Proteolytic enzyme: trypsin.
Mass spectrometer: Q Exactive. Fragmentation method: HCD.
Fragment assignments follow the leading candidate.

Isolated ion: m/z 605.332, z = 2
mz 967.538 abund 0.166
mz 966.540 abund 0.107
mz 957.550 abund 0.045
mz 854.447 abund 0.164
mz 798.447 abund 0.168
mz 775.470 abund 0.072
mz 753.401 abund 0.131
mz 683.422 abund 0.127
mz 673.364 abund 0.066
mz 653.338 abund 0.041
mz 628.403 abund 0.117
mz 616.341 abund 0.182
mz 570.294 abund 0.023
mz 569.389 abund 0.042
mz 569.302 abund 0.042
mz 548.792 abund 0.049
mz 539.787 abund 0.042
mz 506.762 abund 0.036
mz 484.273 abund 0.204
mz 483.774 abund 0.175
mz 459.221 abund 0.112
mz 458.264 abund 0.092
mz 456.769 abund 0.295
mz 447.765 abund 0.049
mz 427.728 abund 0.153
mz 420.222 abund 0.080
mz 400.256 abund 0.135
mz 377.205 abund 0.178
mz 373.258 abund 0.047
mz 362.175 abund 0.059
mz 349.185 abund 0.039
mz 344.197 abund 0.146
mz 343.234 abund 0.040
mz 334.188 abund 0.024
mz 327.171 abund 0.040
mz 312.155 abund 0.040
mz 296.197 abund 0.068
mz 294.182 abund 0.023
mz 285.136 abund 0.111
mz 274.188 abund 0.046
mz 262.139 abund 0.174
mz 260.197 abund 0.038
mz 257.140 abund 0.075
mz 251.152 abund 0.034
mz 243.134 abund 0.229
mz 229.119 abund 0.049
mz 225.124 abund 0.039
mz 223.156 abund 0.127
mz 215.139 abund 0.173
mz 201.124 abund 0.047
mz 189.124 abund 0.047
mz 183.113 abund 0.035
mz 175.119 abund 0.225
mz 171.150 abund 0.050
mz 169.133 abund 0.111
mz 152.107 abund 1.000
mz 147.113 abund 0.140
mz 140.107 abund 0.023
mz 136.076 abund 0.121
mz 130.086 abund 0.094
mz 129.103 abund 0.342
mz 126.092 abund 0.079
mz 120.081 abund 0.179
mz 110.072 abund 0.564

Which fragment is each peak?
110.072 [imm H]; 175.119 [y(1)]; 215.139 [a(2)]; 225.124 [b(2)-18]; 243.134 [b(2)]; 349.185 [y(3)]; 377.205 [y(6)^2+]; 420.222 [y(4)]; 427.728 [y(7)^2+]; 484.273 [y(8)^2+]; 539.787 [y(9)-18^2+]; 548.792 [y(9)^2+]; 616.341 [y(5)]; 753.401 [y(6)]; 854.447 [y(7)]; 967.538 [y(8)]

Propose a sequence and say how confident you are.
LEITHK[Crotonyl]ASSR - secure, 99%